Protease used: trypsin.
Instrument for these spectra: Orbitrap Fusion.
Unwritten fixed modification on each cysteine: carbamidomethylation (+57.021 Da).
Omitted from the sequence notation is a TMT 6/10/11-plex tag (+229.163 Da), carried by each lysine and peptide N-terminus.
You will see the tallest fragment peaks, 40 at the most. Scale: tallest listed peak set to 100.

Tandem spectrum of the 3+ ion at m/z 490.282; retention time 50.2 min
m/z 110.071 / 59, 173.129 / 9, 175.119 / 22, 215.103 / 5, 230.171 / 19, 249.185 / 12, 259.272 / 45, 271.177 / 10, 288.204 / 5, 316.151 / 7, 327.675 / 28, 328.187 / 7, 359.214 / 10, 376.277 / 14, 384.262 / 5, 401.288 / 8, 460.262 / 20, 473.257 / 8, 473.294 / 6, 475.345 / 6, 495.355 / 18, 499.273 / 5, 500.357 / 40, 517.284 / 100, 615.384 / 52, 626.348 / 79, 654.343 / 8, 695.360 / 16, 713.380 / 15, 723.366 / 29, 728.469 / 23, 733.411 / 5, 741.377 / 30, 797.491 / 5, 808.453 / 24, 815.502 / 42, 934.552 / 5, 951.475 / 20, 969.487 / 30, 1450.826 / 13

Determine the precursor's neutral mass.
1467.824 Da, from (m/z − 1.00728) × 3.

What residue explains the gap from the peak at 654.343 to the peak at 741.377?
A residue mass of 87.032, that of serine (S), matches the observed gap of 87.034.

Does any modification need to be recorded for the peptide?
No modification to report.

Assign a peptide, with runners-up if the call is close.
ETGHSIDVLLR [high]

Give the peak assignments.
b3: 517.284
a4: 626.348
immonium H: 110.071
y5: 615.384
y7: 815.502
y4: 500.357
b7: 969.487
b5: 741.377
b5-H2O: 723.366
b4++: 327.675
y6: 728.469
y1: 175.119
b7-H2O: 951.475
b2: 460.262
tag ion: 230.171
a5: 713.380
b1: 359.214
y2-NH3: 271.177
b4: 654.343
y3: 401.288
int. SID: 316.151
int. IDV: 328.187
y8-H2O: 934.552
y3-NH3: 384.262
y7-H2O: 797.491
int. DV: 215.103
y2: 288.204
b3-H2O: 499.273

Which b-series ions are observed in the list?
b1, b2, b3, b4, b5 and b7.

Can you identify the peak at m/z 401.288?
Peak at m/z 401.288, assigned y3: the last 3 residues (LLR), charge 1+.

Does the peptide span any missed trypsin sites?
No site was missed.